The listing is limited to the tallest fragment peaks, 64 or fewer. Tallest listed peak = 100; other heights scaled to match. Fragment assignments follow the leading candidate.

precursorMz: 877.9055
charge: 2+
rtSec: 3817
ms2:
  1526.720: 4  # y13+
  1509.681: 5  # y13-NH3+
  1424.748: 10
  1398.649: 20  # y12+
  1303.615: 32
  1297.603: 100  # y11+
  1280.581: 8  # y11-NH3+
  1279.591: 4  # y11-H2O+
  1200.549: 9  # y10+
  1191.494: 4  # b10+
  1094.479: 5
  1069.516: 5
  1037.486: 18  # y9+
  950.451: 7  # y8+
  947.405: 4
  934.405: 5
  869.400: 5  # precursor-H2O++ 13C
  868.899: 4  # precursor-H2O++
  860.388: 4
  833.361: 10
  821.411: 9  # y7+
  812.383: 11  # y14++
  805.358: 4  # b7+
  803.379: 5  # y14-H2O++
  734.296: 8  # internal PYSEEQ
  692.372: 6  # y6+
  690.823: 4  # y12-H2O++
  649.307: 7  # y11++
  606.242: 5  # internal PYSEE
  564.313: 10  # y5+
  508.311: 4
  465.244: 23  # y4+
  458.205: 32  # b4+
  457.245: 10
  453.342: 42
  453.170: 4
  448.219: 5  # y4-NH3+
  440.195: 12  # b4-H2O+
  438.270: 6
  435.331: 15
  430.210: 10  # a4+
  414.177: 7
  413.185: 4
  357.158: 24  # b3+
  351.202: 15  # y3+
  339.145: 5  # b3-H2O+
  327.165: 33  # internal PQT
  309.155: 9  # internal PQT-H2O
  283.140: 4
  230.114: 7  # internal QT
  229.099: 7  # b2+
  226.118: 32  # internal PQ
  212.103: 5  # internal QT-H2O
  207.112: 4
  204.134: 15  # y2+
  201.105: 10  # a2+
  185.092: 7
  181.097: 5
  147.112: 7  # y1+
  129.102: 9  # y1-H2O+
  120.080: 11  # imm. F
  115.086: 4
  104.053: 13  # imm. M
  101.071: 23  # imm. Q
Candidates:
* MPQTPYSEEQVNFGK, 0.99
PTMs: none
Calculated mass: 1753.7981 Da
Precursor mass error: -1.0 ppm
Matched intensity: 75%
Bonds covered: 14 of 14
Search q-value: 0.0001
Taxon: Vibrio cholerae
Neutral mass: 1753.796 Da
Order taken from the database: none

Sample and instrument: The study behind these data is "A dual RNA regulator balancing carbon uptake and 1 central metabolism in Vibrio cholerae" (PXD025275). The sample comes from Vibrio cholerae O1 biovar El Tor str. N16961. Conditions of this sample: material: cell lysate immunoprecipitate; genotype: wild type with empty vector control; treatment: anti-FLAG pull-down; medium: LB; time: mid-log phase. The peptides come from proteins digested with trypsin. The instrument was Q Exactive Plus, and the fragmentation method was HCD.